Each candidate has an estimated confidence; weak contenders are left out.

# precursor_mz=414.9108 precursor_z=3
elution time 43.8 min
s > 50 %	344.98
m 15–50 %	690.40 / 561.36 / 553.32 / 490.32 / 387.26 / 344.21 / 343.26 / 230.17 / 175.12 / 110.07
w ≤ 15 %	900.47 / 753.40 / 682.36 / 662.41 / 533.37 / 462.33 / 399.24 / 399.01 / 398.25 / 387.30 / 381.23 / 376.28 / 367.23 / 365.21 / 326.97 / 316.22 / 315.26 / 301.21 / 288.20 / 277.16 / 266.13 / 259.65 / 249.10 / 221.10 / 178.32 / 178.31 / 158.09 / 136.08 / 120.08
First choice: (tmt)-LFAEHQLR, weak; (tmt)-IFAEHQLR, weak
Neutral mass: 1241.711 Da
Peak annotations (top candidate):
110.07  immonium H
120.08  immonium F
158.09  y1-NH3
175.12  y1
230.17  whole tag
266.13  HQ internal
277.16  y4 2+
288.20  y2
315.26  a1
343.26  b1
398.25  y3-H2O
399.24  y3-NH3
462.33  a2
490.32  b2
533.37  a3
553.32  y4
561.36  b3
662.41  a4
682.36  y5
690.40  b4
753.40  y6
900.47  y7

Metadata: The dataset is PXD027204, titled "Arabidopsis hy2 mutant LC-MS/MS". The biological material was derived from Arabidopsis thaliana. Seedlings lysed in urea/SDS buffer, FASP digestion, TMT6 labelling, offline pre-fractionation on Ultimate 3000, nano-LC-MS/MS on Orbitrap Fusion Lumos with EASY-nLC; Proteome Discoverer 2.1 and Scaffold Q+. Recorded for this sample: strain: Col-4; material: seedlings; genotype: wild type; medium: half-strength Murashige and Skoog, 1% sucrose, agar; fraction: 5. Proteins were subjected to digestion with trypsin. The instrument was Orbitrap Fusion Lumos, and the fragmentation method was HCD.